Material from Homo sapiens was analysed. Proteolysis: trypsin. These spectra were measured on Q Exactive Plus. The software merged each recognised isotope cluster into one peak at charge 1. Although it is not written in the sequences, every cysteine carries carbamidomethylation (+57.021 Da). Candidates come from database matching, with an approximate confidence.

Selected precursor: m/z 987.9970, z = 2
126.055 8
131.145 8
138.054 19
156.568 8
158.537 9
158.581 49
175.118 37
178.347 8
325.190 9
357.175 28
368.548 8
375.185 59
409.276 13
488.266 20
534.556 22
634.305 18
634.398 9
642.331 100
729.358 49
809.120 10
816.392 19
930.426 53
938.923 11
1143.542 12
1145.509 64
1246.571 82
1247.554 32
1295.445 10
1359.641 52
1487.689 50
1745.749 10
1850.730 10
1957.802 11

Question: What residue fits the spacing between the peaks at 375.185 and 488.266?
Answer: gap=113.081; residue=leucine or isoleucine (L/I); residue mass=113.084

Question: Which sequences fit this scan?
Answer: SSSLIQLTSQNSSPNQQR
Confidence: 99%

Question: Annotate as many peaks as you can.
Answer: {"175.118": "y1", "357.175": "b4-H2O", "375.185": "b4", "488.266": "b5", "642.331": "y5", "729.358": "y6", "816.392": "y7", "930.426": "y8", "1145.509": "y10", "1246.571": "y11", "1359.641": "y12", "1487.689": "y13"}

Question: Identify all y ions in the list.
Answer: y1, y5, y6, y7, y8, y10, y11, y12 and y13.

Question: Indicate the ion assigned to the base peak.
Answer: The annotation at m/z 642.331 is y5, which stands for the last 5 residues (PNQQR), charge 1+.

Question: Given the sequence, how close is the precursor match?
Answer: m/z (calc) = 987.9956; error = +1.4 ppm.